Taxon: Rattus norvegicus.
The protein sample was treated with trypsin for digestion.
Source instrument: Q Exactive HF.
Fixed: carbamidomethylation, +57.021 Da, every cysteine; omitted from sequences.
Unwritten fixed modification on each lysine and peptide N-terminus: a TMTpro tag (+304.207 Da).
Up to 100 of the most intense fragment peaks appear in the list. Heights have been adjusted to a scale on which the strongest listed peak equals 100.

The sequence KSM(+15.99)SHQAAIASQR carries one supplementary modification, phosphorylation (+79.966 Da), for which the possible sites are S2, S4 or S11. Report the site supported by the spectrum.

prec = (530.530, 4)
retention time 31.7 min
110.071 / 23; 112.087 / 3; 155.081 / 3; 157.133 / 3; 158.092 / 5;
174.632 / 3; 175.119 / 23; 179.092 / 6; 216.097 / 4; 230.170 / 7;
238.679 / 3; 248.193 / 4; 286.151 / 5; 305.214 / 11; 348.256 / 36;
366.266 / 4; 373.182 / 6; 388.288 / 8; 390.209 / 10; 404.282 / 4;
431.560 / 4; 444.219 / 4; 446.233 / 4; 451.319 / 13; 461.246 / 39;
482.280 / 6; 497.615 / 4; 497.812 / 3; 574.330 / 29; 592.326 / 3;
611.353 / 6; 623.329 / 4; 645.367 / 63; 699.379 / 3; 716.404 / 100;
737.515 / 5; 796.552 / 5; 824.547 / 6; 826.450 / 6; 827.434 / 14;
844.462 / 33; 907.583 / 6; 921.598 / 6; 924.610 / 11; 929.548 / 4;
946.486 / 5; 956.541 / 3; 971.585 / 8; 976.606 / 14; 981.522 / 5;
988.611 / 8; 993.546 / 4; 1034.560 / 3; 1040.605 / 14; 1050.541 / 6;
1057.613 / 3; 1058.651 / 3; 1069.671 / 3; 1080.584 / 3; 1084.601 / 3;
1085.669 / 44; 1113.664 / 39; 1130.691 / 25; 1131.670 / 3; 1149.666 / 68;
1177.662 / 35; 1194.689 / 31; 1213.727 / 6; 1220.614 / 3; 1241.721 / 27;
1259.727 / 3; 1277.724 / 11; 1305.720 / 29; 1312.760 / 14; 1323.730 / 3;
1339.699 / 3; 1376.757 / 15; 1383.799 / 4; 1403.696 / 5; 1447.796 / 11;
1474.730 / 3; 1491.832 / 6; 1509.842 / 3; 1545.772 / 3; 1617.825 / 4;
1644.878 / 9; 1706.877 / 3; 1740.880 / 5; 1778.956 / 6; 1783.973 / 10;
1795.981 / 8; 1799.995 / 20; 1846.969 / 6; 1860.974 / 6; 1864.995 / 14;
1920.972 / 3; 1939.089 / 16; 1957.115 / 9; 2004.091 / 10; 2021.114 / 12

Site: S4. Peptide: KSM(+15.99)S(+79.97)HQAAIASQR. Supporting ion data: b2 at 824.547 and b3 at 971.585. Fit: S4, not S2. A modification at S4 accounts for y4 at 461.246, y6 at 645.367 and y7 at 716.404, whereas one at S11 does not.

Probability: 99%
Peak assignments:
ion	m/z
y7	716.404
y6	645.367
y4	461.246
b5-H3PO4	1177.662
y8	844.462
b6-H3PO4	1305.720
y5	574.330
Imm-H	110.071
y1	175.119
b7-H3PO4	1376.757
y8-NH3	827.434
b4-H3PO4	1040.605
cleaved tag	305.214
b8-H3PO4	1447.796
y3	390.209
b3	971.585
b2	824.547
b3-CH4SO	907.583
y8-H2O	826.450
y3-NH3	373.182
y10-H3PO4	1050.541
y9	981.522
a2	796.552
b6	1403.696
y2-NH3	286.151
y1-NH3	158.092
b1	737.515
y4-NH3	444.219
internal SQ	216.097
b7	1474.730
b6-CH4SO	1339.699
y7-NH3	699.379
Imm-R-NH3	112.087
b8	1545.772